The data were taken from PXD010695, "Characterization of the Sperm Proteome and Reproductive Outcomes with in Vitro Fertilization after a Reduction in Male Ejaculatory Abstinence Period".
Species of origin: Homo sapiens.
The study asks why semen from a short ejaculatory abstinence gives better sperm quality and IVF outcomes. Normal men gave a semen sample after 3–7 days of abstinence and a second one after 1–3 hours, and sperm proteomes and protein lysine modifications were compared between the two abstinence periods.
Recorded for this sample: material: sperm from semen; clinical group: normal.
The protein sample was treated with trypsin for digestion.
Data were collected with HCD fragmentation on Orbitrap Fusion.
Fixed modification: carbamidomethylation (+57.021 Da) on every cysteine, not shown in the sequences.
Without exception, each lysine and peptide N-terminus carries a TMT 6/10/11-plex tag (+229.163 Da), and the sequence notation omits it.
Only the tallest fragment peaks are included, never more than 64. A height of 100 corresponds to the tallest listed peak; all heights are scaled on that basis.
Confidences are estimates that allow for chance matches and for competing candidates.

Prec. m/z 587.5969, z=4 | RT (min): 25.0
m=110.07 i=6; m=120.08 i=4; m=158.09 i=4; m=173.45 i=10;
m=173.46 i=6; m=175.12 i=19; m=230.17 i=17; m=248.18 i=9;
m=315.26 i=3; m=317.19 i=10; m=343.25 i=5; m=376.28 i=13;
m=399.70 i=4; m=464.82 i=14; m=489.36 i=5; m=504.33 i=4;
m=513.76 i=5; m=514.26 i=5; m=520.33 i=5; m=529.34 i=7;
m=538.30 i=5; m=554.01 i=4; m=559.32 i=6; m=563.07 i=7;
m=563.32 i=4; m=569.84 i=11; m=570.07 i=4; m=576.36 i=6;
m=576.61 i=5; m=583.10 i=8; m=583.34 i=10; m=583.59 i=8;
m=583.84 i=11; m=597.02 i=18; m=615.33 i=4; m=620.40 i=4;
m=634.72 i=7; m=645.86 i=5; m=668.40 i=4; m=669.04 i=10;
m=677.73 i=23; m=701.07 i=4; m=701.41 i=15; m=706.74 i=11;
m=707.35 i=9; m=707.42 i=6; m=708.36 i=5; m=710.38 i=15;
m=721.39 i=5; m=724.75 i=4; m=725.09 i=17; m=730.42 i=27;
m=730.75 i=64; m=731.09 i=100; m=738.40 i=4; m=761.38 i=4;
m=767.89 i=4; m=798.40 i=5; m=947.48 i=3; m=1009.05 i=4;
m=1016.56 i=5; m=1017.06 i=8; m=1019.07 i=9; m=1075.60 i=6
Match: ILKDEMNKEIEAAR 99%
Formula: C94[13C]12H182N23[15N]3O30S | Monoisotopic mass: 2346.3550 Da | Bond coverage: 10 of 13 | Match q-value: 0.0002 | From protein: Outer dense fiber protein 2 (ODF2, Q5BJF6) | Measured neutral mass: 2346.358 Da | Order not fixed by the main ion series: L2-K3, M6-K8
Peak identities:
m=110.07 i=6 (none); m=120.08 i=4 (none); m=158.09 i=4 (y1-NH3); m=173.45 i=10 (none);
m=173.46 i=6 (none); m=175.12 i=19 (y1); m=230.17 i=17 (tag ion); m=248.18 i=9 (none);
m=315.26 i=3 (a1); m=317.19 i=10 (y3); m=343.25 i=5 (b1); m=376.28 i=13 (none);
m=399.70 i=4 (none); m=464.82 i=14 (b4^2); m=489.36 i=5 (none); m=504.33 i=4 (none);
m=513.76 i=5 (none); m=514.26 i=5 (none); m=520.33 i=5 (b5-H2O^2); m=529.34 i=7 (b5^2);
m=538.30 i=5 (none); m=554.01 i=4 (b8^3); m=559.32 i=6 (y5); m=563.07 i=7 (none);
m=563.32 i=4 (none); m=569.84 i=11 (none); m=570.07 i=4 (none); m=576.36 i=6 (none);
m=576.61 i=5 (none); m=583.10 i=8 (prec-H2O^4); m=583.34 i=10 (prec-NH3^4); m=583.59 i=8 (prec-NH3^4 M+1);
m=583.84 i=11 (prec-NH3^4 M+2); m=597.02 i=18 (b9^3); m=615.33 i=4 (none); m=620.40 i=4 (none);
m=634.72 i=7 (b10^3); m=645.86 i=5 (y9^2); m=668.40 i=4 (none); m=669.04 i=10 (y13^3);
m=677.73 i=23 (b11^3); m=701.07 i=4 (none); m=701.41 i=15 (b12^3); m=706.74 i=11 (none);
m=707.35 i=9 (none); m=707.42 i=6 (none); m=708.36 i=5 (none); m=710.38 i=15 (y10^2);
m=721.39 i=5 (none); m=724.75 i=4 (none); m=725.09 i=17 (b13^3); m=730.42 i=27 (none);
m=730.75 i=64 (none); m=731.09 i=100 (none); m=738.40 i=4 (none); m=761.38 i=4 (none);
m=767.89 i=4 (y11^2); m=798.40 i=5 (none); m=947.48 i=3 (none); m=1009.05 i=4 (none);
m=1016.56 i=5 (none); m=1017.06 i=8 (none); m=1019.07 i=9 (none); m=1075.60 i=6 (none)